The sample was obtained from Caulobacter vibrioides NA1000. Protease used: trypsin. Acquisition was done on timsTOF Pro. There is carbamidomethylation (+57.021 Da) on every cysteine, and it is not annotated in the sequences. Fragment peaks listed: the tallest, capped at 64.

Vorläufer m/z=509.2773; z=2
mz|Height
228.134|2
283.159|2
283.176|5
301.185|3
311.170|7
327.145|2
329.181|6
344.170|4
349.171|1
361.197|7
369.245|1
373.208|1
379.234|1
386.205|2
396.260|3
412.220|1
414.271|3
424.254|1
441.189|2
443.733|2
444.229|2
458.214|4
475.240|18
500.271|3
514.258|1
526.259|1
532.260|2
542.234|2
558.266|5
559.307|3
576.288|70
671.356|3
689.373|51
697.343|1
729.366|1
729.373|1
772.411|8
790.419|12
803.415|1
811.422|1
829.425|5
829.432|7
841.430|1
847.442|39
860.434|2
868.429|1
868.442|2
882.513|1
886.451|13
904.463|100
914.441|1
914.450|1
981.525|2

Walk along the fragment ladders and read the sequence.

The precursor ion (m/z 509.2773, charge 2+) has a neutral mass of 1016.540 Da.

y series from the C-terminal end, starting value H2O + H+ (19.018):
y2 361.197: +342.179 = a gap that could be R + W
y3 475.240: +114.043 = N
y4 576.288: +101.048 = T
y5 689.373: +113.085 = L/I
y6 790.419: +101.046 = T
y7 847.442: +57.023 = G
y8 904.463: +57.021 = G
Between the last y ion and the whole peptide (MH+): 113.08 = L/I

Beginning at a proton (1.007), read the b ions from the N-terminus:
b 228.134: +227.127 = a gap that could be A + R, or L/I + N, or Q + V
b 329.181: +101.047 = T

Reading, N- to C-terminus: LGGTLTN(342.179 Da) (unresolved stretches are given as masses). L = Leu or Ile.

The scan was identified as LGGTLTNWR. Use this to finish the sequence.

342.179 = WR (calculated 342.180)
Its calculated mass is 1016.540 Da, and the precursor gives 1016.540.

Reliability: 99%
Assigned peaks:
361.197	y2
475.240	y3
576.288	y4
689.373	y5
790.419	y6
847.442	y7
904.463	y8
228.134	b3
329.181	b4
344.170	y2-NH3
458.214	y3-NH3
671.356	y5-H2O
772.411	y6-H2O
829.432	y7-H2O
886.451	y8-H2O
443.733	y8-H2O 2+
311.170	b4-H2O
424.254	b5-H2O
301.185	a4
500.271	precursor-H2O 2+
373.208	int(GTLT)